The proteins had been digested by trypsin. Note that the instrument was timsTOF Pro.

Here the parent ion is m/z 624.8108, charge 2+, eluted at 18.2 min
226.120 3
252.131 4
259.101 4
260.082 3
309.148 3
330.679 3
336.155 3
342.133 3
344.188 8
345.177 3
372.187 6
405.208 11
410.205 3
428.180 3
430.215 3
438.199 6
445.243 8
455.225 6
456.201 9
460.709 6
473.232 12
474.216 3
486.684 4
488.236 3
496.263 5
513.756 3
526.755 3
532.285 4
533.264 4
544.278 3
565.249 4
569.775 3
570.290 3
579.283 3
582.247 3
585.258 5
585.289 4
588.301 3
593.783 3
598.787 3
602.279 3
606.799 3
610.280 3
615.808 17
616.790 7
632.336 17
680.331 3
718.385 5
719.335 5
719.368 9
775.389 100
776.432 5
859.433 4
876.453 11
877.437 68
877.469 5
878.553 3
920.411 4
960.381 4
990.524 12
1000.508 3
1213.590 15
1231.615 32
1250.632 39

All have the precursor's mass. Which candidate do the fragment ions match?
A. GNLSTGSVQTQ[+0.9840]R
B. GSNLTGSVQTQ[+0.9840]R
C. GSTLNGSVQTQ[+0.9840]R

B fits best. Looking at matched b and y ions, we get 7 for A, 9 for B and 5 for C.

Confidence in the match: 95%
Fragment assignments: 259.101 is b3; 345.177 is internal-TGSV; 372.187 is b4; 405.208 is y3; 430.215 is y8-H2O 2+; 445.243 is a5; 455.225 is b5-H2O; 473.232 is b5; 533.264 is y4; 544.278 is y10-NH3 2+; 615.808 is precursor-H2O 2+; 632.336 is y5; 719.368 is y6; 859.433 is y8-H2O; 877.437 is y8; 990.524 is y9